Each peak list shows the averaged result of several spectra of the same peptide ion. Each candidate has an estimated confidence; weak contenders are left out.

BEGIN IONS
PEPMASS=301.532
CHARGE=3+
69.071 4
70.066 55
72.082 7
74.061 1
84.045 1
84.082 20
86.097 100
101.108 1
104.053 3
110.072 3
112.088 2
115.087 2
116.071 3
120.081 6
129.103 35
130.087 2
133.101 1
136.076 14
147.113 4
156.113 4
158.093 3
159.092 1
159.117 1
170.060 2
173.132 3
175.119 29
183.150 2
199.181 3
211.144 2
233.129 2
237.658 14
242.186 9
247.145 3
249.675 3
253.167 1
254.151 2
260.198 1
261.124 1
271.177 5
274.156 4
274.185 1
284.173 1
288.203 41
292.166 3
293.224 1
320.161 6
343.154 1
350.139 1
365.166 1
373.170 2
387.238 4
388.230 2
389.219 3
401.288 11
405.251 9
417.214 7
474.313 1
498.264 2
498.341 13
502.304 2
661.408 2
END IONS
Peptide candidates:
  LKYPLIR: 0.99
Formula: C44H75N11O9 | Matched intensity: 71% | Bond coverage: 5 of 6 | Protein's organism: Escherichia coli | Order not fixed by the main ion series: L1-K2
Fragment ions: y1 175.119 | y2 288.203 | y3 401.288 | y4 498.341 | y4²⁺ 249.675 | y5 661.408 | b2 242.186 | b3 405.251 | b4 502.304 | y1-NH3 158.093 | y2-NH3 271.177 | b3-H2O 387.238 | a4 474.313 | int PL-CO 183.150 | int PL 211.144 | int YP-CO 233.129 | int YP 261.124 | int KY 292.166 | int KYP 389.219 | imm P 70.066 | imm K-NH3 84.082 | imm L/I 86.097 | imm K 101.108 | imm R-NH3 112.088 | imm Y 136.076

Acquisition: The sample is from Escherichia coli. Frag. method: HCD.